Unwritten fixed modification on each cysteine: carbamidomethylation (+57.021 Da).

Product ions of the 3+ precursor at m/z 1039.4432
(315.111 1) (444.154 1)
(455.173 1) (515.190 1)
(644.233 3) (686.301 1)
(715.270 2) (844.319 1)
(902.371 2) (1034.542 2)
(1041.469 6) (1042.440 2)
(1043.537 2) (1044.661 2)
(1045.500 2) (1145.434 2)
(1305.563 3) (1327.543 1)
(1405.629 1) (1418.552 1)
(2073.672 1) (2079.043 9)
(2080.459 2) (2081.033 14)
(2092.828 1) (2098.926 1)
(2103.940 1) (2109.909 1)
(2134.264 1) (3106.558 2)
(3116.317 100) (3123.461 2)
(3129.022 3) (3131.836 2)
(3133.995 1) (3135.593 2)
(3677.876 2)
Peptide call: PGCEAEAETEAICFFVQQFTDMEHNR - 90%
Mods: only the fixed ones
Theoretical neutral mass: 3115.3110 Da
Error: -1.0 ppm
Backbone bonds with an ion: 11 of 25
From protein: Fatty acid synthase (FASN, P49327)
Peak labels:
(315.111 1) [b3] (444.154 1) [b4]
(455.173 1) [?] (515.190 1) [b5]
(644.233 3) [b6] (686.301 1) [y5]
(715.270 2) [b7] (844.319 1) [b8]
(902.371 2) [y7] (1034.542 2) [?]
(1041.469 6) [?] (1042.440 2) [?]
(1043.537 2) [?] (1044.661 2) [?]
(1045.500 2) [?] (1145.434 2) [b11]
(1305.563 3) [y10] (1327.543 1) [?]
(1405.629 1) [?] (1418.552 1) [b13]
(2073.672 1) [?] (2079.043 9) [?]
(2080.459 2) [?] (2081.033 14) [?]
(2092.828 1) [?] (2098.926 1) [?]
(2103.940 1) [?] (2109.909 1) [?]
(2134.264 1) [?] (3106.558 2) [?]
(3116.317 100) [prec] (3123.461 2) [?]
(3129.022 3) [?] (3131.836 2) [?]
(3133.995 1) [?] (3135.593 2) [?]
(3677.876 2) [?]

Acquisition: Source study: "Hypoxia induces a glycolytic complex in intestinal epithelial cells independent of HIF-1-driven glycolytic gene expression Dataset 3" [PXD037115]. Organism: Homo sapiens. The study asks how hypoxia promotes glycolysis beyond HIF-1-driven transcription of glycolytic enzymes. Rate-limiting glycolytic enzymes were immunoprecipitated from Caco-2 intestinal epithelial cells kept in normoxia or hypoxia (1% O2), and their interactomes were analysed by mass spectrometry. Digestion protease: trypsin. Measurements were performed with Q Exactive as the instrument. Multiply charged fragments may be listed at their singly charged m/z, since the data were charge-deconvoluted.